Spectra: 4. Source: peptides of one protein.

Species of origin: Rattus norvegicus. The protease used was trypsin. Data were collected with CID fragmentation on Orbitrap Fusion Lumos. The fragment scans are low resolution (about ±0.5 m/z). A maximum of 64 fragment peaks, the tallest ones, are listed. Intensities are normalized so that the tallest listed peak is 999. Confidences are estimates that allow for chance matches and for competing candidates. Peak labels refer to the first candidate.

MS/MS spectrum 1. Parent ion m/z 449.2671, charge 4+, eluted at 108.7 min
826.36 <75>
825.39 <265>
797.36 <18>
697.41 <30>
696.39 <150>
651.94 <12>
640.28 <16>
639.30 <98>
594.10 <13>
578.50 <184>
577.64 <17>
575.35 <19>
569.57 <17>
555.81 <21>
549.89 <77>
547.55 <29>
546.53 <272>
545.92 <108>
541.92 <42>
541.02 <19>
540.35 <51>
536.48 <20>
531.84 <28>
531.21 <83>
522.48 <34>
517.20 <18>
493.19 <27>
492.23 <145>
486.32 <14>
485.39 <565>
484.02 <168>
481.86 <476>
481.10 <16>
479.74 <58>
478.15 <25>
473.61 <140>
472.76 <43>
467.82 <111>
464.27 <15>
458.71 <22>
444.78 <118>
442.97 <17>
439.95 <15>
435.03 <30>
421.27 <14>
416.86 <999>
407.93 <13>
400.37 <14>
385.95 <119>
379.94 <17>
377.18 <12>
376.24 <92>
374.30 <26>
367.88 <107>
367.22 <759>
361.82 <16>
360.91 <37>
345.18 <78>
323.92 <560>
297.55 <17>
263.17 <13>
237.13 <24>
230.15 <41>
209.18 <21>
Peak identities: 323.92 [y(4)^3+], 345.18 [b(1)], 367.22 [y(5)^3+ or y(2)^2+], 376.24 [y(1)], 377.18 [y(1) iso1], 385.95 [y(6)^3+], 416.86 [y(3)^2+], 444.78 [prec-18^4+], 472.76 [b(6)-18^2+], 473.61 [b(8)^3+], 481.86 [b(6)^2+], 484.02 [y(8)^3+], 485.39 [y(4)^2+], 492.23 [b(2)], 493.19 [b(2) iso1], 531.21 [b(7)^2+], 549.89 [y(5)^2+], 578.50 [y(6)^2+], 639.30 [b(3)], 640.28 [b(3) iso1], 696.39 [b(4)], 697.41 [b(4) iso1], 825.39 [b(5)], 826.36 [b(5) iso1]
Assignment: (+229.16)-DFFGEHVK(+229.16)K(+229.16) (0.99)

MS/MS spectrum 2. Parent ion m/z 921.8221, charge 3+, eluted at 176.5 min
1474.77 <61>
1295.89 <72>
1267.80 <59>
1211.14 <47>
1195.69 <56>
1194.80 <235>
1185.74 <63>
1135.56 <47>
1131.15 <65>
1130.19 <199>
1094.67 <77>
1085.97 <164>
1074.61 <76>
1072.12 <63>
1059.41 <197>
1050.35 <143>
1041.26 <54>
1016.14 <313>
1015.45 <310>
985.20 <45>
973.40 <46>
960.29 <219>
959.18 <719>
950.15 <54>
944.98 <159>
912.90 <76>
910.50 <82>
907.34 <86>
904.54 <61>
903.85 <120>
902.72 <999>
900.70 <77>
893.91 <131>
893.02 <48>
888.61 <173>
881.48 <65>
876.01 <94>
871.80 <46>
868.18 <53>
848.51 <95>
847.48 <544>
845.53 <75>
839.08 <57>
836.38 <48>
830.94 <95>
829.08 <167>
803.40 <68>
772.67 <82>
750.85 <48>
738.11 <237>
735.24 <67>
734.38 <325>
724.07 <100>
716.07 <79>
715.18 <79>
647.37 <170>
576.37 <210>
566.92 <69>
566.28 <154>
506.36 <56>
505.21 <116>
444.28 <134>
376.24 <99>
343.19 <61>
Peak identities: 343.19 [b(1)], 376.24 [y(1)], 444.28 [b(5)^2+], 505.21 [y(2)], 566.28 [b(7)^2+], 576.37 [y(3)], 647.37 [y(4)], 734.38 [y(5)], 735.24 [y(5) iso1], 738.11 [b(10)^2+], 836.38 [b(12)-18^2+], 845.53 [b(12)^2+], 847.48 [y(6)], 848.51 [y(6) iso1], 893.91 [b(13)-17^2+ or b(13)-18^2+], 902.72 [b(13)^2+], 959.18 [b(14)^2+], 1015.45 [b(15)^2+], 1059.41 [b(16)^2+], 1085.97 [b(17)-17^2+ or b(17)-18^2+], 1094.67 [b(17)^2+], 1130.19 [b(18)^2+], 1194.80 [b(19)^2+], 1211.14 [y(19)^2+], 1474.77 [b(10)]
Assignment: (+229.16)-IWSRDEDITESQNILSAAEK(+229.16) (0.99)

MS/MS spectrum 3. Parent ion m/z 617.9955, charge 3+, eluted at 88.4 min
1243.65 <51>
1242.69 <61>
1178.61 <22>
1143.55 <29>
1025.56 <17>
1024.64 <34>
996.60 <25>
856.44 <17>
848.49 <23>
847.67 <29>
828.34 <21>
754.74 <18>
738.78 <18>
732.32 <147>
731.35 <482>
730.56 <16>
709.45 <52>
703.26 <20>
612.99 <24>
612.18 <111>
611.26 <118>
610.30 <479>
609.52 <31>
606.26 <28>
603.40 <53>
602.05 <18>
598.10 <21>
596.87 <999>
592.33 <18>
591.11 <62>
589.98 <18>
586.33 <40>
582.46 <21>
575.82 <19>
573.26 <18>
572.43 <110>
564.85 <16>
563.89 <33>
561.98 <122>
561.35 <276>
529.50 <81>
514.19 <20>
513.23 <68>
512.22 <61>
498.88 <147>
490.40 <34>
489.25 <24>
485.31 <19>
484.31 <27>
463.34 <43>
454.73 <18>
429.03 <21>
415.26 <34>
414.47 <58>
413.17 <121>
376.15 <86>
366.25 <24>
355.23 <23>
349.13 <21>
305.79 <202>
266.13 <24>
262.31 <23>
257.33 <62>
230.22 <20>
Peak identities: 257.33 [y(2)^2+], 305.79 [y(3)^2+], 355.23 [y(4)^2+], 376.15 [y(1)], 463.34 [b(7)^2+], 489.25 [b(3)], 498.88 [b(8)^2+], 561.35 [y(8)^2+], 572.43 [b(9)^2+], 586.33 [b(4)-17], 603.40 [b(4)], 610.30 [y(3)], 611.26 [y(3) iso1], 709.45 [y(4)], 731.35 [b(5)], 732.32 [b(5) iso1], 828.34 [b(6)], 996.60 [b(8)], 1024.64 [y(7)], 1025.56 [y(7) iso1], 1143.55 [b(9)], 1242.69 [b(10)], 1243.65 [b(10) iso1]
Assignment: (+229.16)-DSGNQPPAM(+15.99)VPHK(+229.16) (0.99)

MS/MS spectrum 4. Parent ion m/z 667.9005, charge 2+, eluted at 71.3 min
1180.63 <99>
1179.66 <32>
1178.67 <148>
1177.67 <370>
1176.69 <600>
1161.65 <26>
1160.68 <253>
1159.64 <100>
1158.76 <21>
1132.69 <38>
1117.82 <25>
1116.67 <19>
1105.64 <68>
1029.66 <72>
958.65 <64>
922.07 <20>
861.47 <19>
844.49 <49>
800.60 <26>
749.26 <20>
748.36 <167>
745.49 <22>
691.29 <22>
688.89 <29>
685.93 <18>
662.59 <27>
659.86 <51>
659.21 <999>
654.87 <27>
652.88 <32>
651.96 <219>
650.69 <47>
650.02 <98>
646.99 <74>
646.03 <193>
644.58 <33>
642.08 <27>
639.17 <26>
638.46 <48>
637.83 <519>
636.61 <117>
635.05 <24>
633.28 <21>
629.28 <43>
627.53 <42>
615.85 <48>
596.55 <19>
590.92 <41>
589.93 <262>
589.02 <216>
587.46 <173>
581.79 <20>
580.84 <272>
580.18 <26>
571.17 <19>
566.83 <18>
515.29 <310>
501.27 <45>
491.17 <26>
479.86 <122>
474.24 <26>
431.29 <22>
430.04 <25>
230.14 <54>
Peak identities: 474.24 [y(4)-17], 479.86 [b(5)^2+], 491.17 [y(4)], 515.29 [b(6)^2+], 580.84 [b(7)^2+], 587.46 [b(1)], 627.53 [b(2)-17], 644.58 [b(2)], 659.21 [prec-18^2+], 691.29 [y(6)], 745.49 [b(3)], 748.36 [y(7)], 749.26 [y(7) iso1], 844.49 [b(4)], 958.65 [b(5)], 1029.66 [b(6)], 1132.69 [a(7)], 1160.68 [b(7)], 1161.65 [b(7) iso1]
Assignment: (+229.16)-K(+229.16)GTVNAMR (0.99)

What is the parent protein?
Glutathione S-transferase kappa 1 (Gstk1, P24473).

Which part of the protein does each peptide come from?
DSGNQPPAMVPHK (50-62), DFFGEHVKK (86-94), KGTVNAMR (94-101), IWSRDEDITESQNILSAAEK (125-144).

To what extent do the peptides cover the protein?
Coverage by residue: 49 of 226 (22%).